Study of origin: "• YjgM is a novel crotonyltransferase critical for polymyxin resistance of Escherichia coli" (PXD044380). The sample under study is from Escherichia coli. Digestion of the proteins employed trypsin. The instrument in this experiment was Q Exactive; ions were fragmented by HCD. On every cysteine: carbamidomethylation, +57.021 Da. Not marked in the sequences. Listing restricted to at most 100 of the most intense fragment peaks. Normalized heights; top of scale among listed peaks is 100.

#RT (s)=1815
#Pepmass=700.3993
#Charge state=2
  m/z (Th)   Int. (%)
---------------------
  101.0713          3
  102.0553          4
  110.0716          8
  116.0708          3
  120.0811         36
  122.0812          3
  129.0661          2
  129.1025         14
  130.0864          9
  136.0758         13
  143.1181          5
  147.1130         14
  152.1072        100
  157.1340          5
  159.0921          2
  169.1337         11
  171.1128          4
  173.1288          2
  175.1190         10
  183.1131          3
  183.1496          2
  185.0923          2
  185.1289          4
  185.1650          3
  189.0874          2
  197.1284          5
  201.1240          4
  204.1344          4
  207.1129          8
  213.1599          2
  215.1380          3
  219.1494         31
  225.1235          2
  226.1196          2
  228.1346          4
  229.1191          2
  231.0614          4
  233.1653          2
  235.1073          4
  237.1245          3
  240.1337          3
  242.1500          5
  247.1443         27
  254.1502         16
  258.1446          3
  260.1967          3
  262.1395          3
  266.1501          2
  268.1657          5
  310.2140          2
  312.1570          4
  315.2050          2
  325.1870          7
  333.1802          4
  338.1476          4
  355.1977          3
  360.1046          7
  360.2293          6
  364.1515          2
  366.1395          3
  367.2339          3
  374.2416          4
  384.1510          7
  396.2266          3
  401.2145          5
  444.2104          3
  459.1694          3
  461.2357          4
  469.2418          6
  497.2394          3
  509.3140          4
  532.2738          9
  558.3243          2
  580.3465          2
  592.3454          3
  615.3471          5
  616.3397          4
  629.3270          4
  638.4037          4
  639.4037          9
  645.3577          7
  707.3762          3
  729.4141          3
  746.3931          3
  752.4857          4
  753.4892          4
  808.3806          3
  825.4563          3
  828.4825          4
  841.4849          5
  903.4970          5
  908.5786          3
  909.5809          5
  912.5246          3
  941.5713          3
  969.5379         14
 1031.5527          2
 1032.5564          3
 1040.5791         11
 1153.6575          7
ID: FVLAGAK(cr)LAQADK (0.99)
Formula: C65H106N16O18
Mass error: -2.2 ppm
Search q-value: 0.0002
Protein: Dipeptidyl carboxypeptidase (dcp, P24171)
Residues: 143-155
Taxon: Escherichia coli
Precursor neutral mass: 1398.784 Da
Residues the ladder does not order: F1-V2
Ion assignments: imm. Q at 101.0713, imm. F at 120.0811, y(1)-H2O+ at 129.1025, y(1)-NH3+ at 130.0864, y(1)+ at 147.1130, a(2)+ at 219.1494, internal LAG at 242.1500, b(2)+ at 247.1443, y(2)+ at 262.1395, internal GAK(cr) at 325.1870, y(3)+ at 333.1802, b(3)+ at 360.2293, internal AGAK(cr) at 396.2266, y(4)-NH3+ at 444.2104, y(4)+ at 461.2357, y(5)+ at 532.2738, y(6)+ at 645.3577, y(7)+ at 841.4849, y(8)+ at 912.5246, y(9)+ at 969.5379, y(10)+ at 1040.5791, y(11)+ at 1153.6575